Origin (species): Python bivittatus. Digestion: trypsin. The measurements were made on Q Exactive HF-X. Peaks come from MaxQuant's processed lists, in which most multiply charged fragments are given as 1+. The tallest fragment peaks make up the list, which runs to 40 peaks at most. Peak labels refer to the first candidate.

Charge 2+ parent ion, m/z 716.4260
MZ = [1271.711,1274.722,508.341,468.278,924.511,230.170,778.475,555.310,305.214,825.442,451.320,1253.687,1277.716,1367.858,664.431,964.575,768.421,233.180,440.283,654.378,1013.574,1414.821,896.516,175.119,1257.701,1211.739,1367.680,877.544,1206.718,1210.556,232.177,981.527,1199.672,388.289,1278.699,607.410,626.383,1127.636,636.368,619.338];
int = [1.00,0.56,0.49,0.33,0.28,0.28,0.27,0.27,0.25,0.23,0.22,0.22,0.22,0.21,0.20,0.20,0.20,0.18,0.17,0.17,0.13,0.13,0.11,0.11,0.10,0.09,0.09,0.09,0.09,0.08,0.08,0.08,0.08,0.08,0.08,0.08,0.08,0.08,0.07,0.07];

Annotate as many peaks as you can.
- y1, 451.320
- y2, 508.341
- y3, 607.410
- y4, 664.431
- y5, 778.475
- y6, 877.544
- y7, 964.575
- b1, 468.278
- b2, 555.310
- b3, 654.378
- b4, 768.421
- b5, 825.442
- b6, 924.511
- b7, 981.527
- b3-H2O, 636.368
- a1, 440.283
- a3, 626.383
- a6, 896.516
- whole tag, 305.214

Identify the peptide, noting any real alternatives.
(+304.21)-YSVNGVGK(+304.21)
Reliability: 99%

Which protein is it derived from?
Glia-derived nexin (SERPINE2, A0A9F2RAC1), residues 82 to 89.